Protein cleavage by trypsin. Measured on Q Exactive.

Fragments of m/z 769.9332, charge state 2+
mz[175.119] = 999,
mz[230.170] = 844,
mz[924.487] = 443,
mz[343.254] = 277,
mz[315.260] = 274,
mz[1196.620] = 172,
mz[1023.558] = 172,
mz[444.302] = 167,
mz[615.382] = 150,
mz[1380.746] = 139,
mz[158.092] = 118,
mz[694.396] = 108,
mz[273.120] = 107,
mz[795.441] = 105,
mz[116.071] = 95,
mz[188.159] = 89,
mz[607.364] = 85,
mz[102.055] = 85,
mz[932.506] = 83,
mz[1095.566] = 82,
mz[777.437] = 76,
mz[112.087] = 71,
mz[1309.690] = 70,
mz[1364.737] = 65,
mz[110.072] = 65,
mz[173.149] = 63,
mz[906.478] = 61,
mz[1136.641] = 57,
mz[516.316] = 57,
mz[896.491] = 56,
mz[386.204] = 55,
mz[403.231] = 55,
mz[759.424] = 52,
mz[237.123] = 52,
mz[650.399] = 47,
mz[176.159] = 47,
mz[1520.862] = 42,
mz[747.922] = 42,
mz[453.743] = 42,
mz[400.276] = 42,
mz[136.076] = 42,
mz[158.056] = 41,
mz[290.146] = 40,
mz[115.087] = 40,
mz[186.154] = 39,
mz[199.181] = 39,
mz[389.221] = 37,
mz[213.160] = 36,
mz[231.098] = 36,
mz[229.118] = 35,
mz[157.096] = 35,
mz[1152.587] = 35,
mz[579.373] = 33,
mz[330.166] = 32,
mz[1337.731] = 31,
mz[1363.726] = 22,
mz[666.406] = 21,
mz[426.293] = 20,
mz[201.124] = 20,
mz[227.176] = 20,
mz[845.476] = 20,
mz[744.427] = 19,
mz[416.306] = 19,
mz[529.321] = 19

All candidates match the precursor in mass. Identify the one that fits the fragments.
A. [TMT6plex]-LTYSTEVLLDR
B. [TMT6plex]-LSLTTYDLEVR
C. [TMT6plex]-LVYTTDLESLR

A, peptide [TMT6plex]-LTYSTEVLLDR.

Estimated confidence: near certain
Labelled peaks: E immonium (102.055) | R-NH3 immonium (112.087) | Y immonium (136.076) | y1-NH3 (158.092) | y1 (175.119) | int. LL-CO (199.181) | int. EV-CO (201.124) | int. VL (213.160) | int. LL (227.176) | int. EV (229.118) | tag ion (230.170) | int. TE (231.098) | y2-NH3 (273.120) | y2 (290.146) | a1 (315.260) | int. TEV (330.166) | b1 (343.254) | y3-NH3 (386.204) | y3 (403.231) | a2 (416.306) | b2-H2O (426.293) | b2 (444.302) | y4 (516.316) | a3 (579.373) | b3 (607.364) | y5 (615.382) | a4 (666.406) | b4 (694.396) | y6 (744.427) | b5-H2O (777.437) | b5 (795.441) | y7 (845.476) | a6 (896.491) | b6-H2O (906.478) | b6 (924.487) | y8 (932.506) | b7 (1023.558) | y9 (1095.566) | b8 (1136.641) | y10 (1196.620) | b10 (1364.737)